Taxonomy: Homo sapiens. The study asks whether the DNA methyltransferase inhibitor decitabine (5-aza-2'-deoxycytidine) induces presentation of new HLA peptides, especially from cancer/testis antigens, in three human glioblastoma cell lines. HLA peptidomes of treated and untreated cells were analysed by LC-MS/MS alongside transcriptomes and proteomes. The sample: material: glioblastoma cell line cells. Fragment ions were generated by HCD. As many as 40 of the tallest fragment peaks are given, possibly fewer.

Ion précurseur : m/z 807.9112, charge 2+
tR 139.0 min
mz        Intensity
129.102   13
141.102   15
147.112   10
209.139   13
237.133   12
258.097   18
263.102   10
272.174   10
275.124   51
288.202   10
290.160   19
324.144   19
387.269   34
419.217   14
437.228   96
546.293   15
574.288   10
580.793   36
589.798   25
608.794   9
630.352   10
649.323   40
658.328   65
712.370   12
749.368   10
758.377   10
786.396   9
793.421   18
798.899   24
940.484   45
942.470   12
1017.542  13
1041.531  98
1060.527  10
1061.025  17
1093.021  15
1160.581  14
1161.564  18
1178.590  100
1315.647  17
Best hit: IWHHTFYNELRV
Conf.: 99%
Formula: C77H107N21O18
Monoisotopic mass: 1613.8103 Da
Share of listed intensity explained: 77%
Bonds covered: 8 of 11
Observed mass: 1613.808 Da
Residues the ladder does not order: I1-W2, N8-E9, L10-R11
Peak labels:
- 387.269: y3
- 630.352: y5
- 793.421: y6
- 940.484: y7
- 1041.531: y8
- 1178.590: y9
- 589.798: y9^2
- 1315.647: y10
- 658.328: y10^2
- 437.228: b3
- 574.288: b4
- 749.368: b11^2
- 1160.581: y9-18
- 1161.564: y9-17
- 580.793: y9-18^2
- 649.323: y10-18^2
- 419.217: b3-18
- 272.174: a2
- 546.293: a4
- 798.899: precursor-18^2
- 275.124: int HH
- 324.144: int WH